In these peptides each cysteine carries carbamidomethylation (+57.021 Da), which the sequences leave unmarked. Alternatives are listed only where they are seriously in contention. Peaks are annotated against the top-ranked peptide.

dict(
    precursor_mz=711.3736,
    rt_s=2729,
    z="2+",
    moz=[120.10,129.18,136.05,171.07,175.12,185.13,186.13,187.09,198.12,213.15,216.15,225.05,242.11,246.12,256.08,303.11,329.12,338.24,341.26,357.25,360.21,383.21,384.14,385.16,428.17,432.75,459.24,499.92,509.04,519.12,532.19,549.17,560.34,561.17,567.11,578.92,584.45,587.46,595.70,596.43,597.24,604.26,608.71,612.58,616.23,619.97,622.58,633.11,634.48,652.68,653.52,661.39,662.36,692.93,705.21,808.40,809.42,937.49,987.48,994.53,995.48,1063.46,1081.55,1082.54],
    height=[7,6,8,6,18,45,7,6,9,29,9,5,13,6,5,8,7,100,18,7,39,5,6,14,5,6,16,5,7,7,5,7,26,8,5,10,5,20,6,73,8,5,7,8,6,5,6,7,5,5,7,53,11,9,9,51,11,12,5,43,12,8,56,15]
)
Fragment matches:
596.43	y12-18^2 or b6-18
1081.55	y11
661.39	y7
808.40	y8
185.13	a2
994.53	y10
360.21	y4
213.15	b2
560.34	y6
175.12	y1
341.26	b3
459.24	y5
1082.54	y11 M+1
995.48	y10 M+1
937.49	y9
662.36	y7 M+1
809.42	y8 M+1
561.17	y6 M+1
303.11	y3
1063.46	y11-18
120.10	imm(F)
246.12	y2
428.17	b4
Matches:
#1 VLQSGEFTTVGGAR: 99%
Modified residues: none
Chemical formula: C61H100N18O21
Precursor mass error: +1.1 ppm
Intensity explained: 60%
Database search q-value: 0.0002
From protein: DNA-binding transcriptional regulator NtrC (ntrC, A0ABU5LL22)
Location: 252-265
Measured neutral mass: 1420.733 Da
Residues the ladder does not order: V1-L2

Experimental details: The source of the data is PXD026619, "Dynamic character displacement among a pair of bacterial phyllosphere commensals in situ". The study covers Rhizobium sp. Leaf68 and Sphingomonas sp. Leaf257. Digestion enzyme: trypsin. Peptides were fragmented with HCD and the spectra were recorded on Orbitrap Fusion. MS2 resolution: low (0.5 m/z tolerance).